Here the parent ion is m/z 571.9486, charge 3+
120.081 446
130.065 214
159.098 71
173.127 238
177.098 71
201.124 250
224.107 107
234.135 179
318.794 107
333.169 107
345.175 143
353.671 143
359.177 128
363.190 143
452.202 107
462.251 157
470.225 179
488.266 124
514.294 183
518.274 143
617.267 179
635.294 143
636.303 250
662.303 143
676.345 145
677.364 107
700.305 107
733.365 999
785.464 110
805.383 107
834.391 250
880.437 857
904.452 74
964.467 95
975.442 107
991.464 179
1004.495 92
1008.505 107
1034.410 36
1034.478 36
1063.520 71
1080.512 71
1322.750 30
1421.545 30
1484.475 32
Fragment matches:
363.190,y3+
462.251,y4+
676.345,y6+
733.365,y7+
880.437,y8+
1008.505,y9+
201.124,b2+
635.294,b6+
834.391,b8+
345.175,y3-H2O+
991.464,y9-NH3+
805.383,y15-NH3++
470.225,b5-H2O+
173.127,a2+
120.081,imm. F
Likeliest peptide: SLESAFAQFGDVVESK
Confidence: firm
Modified residues: none
Molecular formula: C76H116N18O27
Calculated mass: 1712.8257 Da
Precursor mass error: -1.0 ppm
Bond coverage: 8 of 15
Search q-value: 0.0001
From protein: Glycine-rich RNA-binding protein (CEY00_Acc11167, A0A2R6R1R2)
Precursor neutral mass: 1712.824 Da

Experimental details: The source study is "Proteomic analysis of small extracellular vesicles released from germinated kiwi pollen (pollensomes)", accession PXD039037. Material from Actinidia chinensis was analysed. Digestion: trypsin. What were the spectra measured on? TripleTOF 6600.